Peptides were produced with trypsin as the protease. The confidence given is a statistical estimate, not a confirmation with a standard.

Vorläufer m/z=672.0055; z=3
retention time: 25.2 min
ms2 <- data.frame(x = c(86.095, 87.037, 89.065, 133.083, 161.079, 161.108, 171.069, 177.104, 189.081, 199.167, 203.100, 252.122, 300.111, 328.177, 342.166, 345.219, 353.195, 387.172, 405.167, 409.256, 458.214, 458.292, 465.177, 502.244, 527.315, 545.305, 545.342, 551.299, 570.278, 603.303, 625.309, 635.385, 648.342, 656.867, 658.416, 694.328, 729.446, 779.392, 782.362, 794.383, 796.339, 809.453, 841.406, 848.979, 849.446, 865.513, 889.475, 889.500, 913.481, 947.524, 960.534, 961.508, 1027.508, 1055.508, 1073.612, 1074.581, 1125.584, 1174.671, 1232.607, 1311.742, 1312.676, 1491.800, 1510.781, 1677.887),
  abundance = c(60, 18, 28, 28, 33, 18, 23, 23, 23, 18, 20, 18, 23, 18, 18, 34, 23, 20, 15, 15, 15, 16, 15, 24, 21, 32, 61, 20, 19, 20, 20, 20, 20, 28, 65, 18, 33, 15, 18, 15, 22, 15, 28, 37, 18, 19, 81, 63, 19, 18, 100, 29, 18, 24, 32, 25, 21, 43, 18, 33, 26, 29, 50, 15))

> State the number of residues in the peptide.
19 residues in total.

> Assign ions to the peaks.
86.095	imm. L/I
345.219	y3
405.167	b4
545.342	y5
658.416	y6
889.500	y8
913.481	y17++
960.534	y9
1073.612	y10
1174.671	y11
1311.742	y12

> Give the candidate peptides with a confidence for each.
1. STESVAQHTLAC[Carbamidomethyl]ALSLLGR - near certain